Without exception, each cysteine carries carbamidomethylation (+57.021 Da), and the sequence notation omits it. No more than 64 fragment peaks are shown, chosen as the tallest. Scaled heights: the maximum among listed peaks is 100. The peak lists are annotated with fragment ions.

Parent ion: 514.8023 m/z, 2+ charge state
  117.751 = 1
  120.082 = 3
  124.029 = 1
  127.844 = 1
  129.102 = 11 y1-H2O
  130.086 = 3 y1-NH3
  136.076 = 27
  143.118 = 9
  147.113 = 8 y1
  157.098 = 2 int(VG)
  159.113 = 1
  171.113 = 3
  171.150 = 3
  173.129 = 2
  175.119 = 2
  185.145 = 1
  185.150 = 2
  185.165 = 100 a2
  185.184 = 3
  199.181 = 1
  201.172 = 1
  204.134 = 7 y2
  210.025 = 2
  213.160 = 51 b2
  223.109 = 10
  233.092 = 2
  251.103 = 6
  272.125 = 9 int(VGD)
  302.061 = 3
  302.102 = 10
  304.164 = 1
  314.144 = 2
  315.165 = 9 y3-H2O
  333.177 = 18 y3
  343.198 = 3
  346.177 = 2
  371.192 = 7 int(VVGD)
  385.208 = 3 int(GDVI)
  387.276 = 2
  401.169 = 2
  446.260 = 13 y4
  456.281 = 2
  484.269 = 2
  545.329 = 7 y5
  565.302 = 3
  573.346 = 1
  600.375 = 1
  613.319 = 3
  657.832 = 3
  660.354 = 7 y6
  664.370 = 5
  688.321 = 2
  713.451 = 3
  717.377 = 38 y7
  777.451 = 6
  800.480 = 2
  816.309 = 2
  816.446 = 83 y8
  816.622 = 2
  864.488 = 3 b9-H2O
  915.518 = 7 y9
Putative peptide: LVVGDVIEGK
Match probability: 0.99
Modified residues: none; Chemical formula: C46H81N11O15; Calculated monoisotopic mass: 1027.5914 Da; Precursor error: -1.3 ppm; Share of listed intensity explained: 73%; Bond coverage: 9 of 9; Protein: 30S ribosomal protein S1 (BSQ49_06375, A0A3S6QPJ1); Position in protein: 198-207; Protein's organism: Liquorilactobacillus hordei; Precursor neutral mass: 1027.590 Da; Order taken from the database: none

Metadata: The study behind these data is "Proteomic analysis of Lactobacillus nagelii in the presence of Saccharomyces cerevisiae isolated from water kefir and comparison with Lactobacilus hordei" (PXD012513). Proteins were proteolysed with trypsin. Note that the data were acquired on Q Exactive HF with HCD fragmentation.